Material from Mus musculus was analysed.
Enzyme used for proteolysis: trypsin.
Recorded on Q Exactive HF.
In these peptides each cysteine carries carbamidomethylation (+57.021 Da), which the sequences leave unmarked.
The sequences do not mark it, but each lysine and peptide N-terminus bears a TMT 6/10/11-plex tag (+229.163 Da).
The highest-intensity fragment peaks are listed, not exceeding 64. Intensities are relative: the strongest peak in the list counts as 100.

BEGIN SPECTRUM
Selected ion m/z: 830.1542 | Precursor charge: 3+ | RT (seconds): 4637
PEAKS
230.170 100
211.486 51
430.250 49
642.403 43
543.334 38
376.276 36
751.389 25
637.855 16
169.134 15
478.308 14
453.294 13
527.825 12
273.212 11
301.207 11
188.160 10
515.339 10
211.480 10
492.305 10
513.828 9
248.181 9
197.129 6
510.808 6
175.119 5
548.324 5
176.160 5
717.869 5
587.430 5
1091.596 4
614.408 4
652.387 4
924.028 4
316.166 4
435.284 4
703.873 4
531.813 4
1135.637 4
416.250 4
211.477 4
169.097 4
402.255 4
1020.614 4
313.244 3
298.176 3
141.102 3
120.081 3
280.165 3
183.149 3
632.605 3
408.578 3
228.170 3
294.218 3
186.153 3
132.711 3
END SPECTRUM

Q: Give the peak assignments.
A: y1 (376.276), y3 (548.324), y4^2+ (453.294), y5 (1020.614), y5^2+ (510.808), y6 (1135.637), y13^2+ (924.028), b1 (301.207), b2 (430.250), b3 (543.334), b4 (642.403), a1 (273.212), a2 (402.255), a3 (515.339), a4 (614.408), internal PVT-H2O (280.165), internal PVT (298.176), tag ion (230.170)

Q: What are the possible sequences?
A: AEIVPVTTTVLDDKGDK (99%)